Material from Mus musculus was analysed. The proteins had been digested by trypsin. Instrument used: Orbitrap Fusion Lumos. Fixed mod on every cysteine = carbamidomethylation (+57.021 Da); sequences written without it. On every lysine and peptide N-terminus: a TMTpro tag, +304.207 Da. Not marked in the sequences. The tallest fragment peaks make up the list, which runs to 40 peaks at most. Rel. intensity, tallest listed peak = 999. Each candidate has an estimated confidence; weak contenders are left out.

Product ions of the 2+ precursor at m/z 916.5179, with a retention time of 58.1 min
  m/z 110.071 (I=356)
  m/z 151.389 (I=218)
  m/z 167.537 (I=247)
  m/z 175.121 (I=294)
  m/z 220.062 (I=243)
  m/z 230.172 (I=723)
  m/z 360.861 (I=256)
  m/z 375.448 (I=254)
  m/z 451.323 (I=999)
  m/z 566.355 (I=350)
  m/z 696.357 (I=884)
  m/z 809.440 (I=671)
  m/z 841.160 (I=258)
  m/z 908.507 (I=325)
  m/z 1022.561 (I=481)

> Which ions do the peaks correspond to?
y1 at 451.323 | y2 at 566.355 | b3 at 696.357 | b4 at 809.440 | b5 at 908.507 | b6 at 1022.561

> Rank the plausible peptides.
FDEIVNMLDK (0.99)

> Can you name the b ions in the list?
b3, b4, b5 and b6.

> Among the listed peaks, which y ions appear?
y1 and y2.

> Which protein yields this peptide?
Ephrin type-A receptor 5 (Epha5, Q60629), residues 764 to 773.